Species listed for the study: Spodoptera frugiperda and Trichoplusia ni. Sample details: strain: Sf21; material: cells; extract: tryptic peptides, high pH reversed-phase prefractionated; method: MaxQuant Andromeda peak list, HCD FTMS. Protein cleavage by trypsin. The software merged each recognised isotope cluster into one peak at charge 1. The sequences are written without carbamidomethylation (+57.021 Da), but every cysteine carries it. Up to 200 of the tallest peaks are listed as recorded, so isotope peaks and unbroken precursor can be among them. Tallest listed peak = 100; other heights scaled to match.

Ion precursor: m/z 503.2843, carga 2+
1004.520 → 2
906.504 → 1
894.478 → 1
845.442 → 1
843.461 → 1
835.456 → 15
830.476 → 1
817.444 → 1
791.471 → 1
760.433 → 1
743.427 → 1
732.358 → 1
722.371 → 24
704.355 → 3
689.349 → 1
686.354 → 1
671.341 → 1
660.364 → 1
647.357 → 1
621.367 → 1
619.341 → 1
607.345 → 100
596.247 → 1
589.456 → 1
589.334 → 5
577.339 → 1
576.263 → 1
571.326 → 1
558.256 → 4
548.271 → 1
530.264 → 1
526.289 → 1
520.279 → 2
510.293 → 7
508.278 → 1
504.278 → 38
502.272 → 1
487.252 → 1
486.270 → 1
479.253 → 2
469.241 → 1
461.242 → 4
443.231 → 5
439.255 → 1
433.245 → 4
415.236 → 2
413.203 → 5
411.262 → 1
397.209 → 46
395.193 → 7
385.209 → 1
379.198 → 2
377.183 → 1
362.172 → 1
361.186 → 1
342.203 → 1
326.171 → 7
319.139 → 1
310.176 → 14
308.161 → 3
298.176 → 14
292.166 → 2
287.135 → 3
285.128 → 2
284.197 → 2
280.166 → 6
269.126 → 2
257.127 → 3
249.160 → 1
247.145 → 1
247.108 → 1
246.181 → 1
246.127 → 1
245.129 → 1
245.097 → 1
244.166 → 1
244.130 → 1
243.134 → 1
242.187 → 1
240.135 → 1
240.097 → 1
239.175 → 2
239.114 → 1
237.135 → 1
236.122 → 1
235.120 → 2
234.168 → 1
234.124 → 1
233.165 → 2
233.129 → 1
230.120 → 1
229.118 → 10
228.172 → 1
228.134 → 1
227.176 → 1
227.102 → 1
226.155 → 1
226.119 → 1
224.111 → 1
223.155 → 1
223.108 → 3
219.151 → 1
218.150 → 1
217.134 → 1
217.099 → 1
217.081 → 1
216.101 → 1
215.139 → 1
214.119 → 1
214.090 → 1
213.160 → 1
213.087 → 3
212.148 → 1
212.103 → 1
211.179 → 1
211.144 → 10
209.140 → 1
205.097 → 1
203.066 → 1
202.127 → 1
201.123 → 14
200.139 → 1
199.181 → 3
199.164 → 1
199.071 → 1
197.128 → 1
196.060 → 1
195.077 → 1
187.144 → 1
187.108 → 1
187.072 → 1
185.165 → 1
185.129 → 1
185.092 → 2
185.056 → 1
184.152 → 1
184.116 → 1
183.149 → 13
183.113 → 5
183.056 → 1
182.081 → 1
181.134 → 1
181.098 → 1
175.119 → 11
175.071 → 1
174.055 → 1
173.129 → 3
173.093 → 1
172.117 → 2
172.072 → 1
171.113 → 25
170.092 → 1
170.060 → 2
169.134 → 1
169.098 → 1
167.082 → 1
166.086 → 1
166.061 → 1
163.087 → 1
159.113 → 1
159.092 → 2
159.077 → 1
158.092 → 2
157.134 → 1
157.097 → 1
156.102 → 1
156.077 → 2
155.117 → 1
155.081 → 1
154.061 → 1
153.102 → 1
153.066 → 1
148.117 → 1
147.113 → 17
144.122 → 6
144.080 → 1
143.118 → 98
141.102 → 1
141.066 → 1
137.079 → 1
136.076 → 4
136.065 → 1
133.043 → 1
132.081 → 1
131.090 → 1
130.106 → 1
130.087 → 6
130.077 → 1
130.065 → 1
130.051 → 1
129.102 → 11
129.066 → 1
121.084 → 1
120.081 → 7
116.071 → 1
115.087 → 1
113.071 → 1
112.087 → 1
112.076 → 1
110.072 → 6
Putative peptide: GLIDPISYK
Posterior probability: 99%
Alternatives: none in contention
Theoretical neutral mass: 1004.5542 Da | Error: -0.2 ppm | Matched intensity: 74% | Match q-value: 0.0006
Fragment annotation:
  607.345 y5
  143.118 a2
  397.209 y3
  171.113 b2
  722.371 y6
  147.113 y1
  835.456 y7
  201.123 internal IS
  310.176 y2
  298.176 internal PIS
  183.149 internal PI-CO
  129.102 y1-H2O
  229.118 internal ID
  211.144 internal PI
  326.171 internal IDP
  510.293 y4
  130.087 y1-NH3
  280.166 internal PIS-H2O
  144.122 a2 iso1
  589.334 y5-H2O
  413.203 internal DPIS
  183.113 internal IS-H2O
  136.076 immonium Y
  461.242 internal PISY
  213.087 internal DP
  704.355 y6-H2O
  173.129 internal IS-CO
  199.181 internal LI-CO
  284.197 b3
  292.166 y2-H2O
  185.092 internal DP-CO
  379.198 y3-H2O
  172.117 b2 iso1
  184.152 internal PI-CO iso1
  212.148 internal PI iso1
  227.176 internal LI
  202.127 internal IS iso1
  230.120 internal ID iso1
  148.117 y1 iso1
  439.255 internal LIDP
  342.203 internal LID
  184.116 internal IS-H2O iso1
  137.079 immonium Y iso1
  153.102 b2-H2O
  214.090 internal DP iso1
  131.090 y1-NH3 iso1
  817.444 y7-H2O